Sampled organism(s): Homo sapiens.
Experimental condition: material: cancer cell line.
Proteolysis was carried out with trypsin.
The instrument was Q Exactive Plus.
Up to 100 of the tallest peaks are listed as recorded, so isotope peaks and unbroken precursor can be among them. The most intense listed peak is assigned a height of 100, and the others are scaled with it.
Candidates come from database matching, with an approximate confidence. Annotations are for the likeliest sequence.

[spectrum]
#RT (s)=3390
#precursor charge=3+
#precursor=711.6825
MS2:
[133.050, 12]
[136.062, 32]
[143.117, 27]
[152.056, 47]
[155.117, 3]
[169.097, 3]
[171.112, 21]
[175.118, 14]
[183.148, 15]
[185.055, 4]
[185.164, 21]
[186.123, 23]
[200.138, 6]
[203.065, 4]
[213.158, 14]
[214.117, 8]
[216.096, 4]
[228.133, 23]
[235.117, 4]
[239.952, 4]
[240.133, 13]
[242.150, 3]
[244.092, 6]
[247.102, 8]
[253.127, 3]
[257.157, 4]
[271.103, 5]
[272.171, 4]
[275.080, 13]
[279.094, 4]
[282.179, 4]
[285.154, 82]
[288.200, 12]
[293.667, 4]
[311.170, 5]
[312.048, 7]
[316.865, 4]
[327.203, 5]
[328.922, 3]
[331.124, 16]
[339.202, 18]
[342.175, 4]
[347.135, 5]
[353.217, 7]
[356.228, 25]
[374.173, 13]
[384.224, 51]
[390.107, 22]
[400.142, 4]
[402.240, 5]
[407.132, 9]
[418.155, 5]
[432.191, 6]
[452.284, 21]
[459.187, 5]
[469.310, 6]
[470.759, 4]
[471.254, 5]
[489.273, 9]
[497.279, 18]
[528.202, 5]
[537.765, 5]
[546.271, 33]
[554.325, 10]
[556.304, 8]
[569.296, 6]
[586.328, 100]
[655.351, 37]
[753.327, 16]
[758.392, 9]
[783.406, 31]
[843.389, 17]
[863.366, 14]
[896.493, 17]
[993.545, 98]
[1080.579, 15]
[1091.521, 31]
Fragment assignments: 143.117 -> a2, 171.112 -> b2, 175.118 -> y1, 185.055 -> int(SD-18), 185.164 -> int(VI-28), 186.123 -> int(NV-28), 200.138 -> int(LN-28), 203.065 -> int(SD), 213.158 -> int(VI), 214.117 -> int(NV), 216.096 -> int(QS), 228.133 -> int(LN), 242.150 -> int(LQ), 244.092 -> int(DQ), 257.157 -> a3, 285.154 -> b3, 288.200 -> y2, 293.667 -> y5^2+, 327.203 -> int(LNV), 331.124 -> int(SDQ), 339.202 -> int(PLQ), 356.228 -> a4, 384.224 -> b4, 402.240 -> y3, 418.155 -> int(SDQS), 432.191 -> y7-18^2+, 489.273 -> y4, 497.279 -> y9-98^2+, 546.271 -> y9^2+, 554.325 -> b6, 569.296 -> y5-17, 586.328 -> y5, 655.351 -> y6-98, 753.327 -> y6, 783.406 -> y7-98, 863.366 -> y7-18, 896.493 -> y8-98, 993.545 -> y9-98, 1080.579 -> y10-98, 1091.521 -> y9
Rank 1: GLNVIGASDQSPLQS(ph)PSNLR 0.99
Chemical formula: C86H146N27O34P
Precursor error: -0.3 ppm
Bond coverage: 11 of 19
Protein: Pleckstrin homology domain-containing family A member 5 (PLEKHA5, Q9HAU0)
Measured neutral mass: 2132.026 Da
Order not fixed by the main ion series: G1-L2, I5-G6, A7-S11, P12-Q14